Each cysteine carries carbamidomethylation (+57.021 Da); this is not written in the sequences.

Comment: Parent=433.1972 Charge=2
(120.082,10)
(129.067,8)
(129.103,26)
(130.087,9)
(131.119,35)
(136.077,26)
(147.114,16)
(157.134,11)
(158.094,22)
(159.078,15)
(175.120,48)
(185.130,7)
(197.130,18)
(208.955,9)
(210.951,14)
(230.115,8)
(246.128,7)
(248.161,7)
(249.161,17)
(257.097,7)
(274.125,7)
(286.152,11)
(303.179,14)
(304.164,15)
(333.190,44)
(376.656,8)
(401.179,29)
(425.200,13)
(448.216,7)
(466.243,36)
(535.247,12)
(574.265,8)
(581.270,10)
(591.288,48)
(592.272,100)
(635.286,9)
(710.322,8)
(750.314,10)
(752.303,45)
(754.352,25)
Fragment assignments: y1 +R (175.120); y3 +TG (333.190); y4 +D (448.216); y5 +S (535.247); y6 +G (592.272); y7 +C (752.303); y7++ (376.656); b2 +LC (274.125); y1-NH3 (158.094); y6-H2O (574.265); a2 (246.128)
Sequence: LCGSDTGR (80%) / ICSNSER (15%)
More than one peptide fits the precursor and some of the fragments.
Precursor neutral mass: 864.380 Da

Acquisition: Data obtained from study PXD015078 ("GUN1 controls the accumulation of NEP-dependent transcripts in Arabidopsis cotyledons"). The biological material was derived from Arabidopsis thaliana. Sample conditions: strain: Col-0; genotype: wild type; material: seedlings (cotyledons); treatment: lincomycin; time: 6 days after sowing; extract: soluble protein fraction. Peptides were generated by digestion with trypsin. Mass spectrometer: Q Exactive.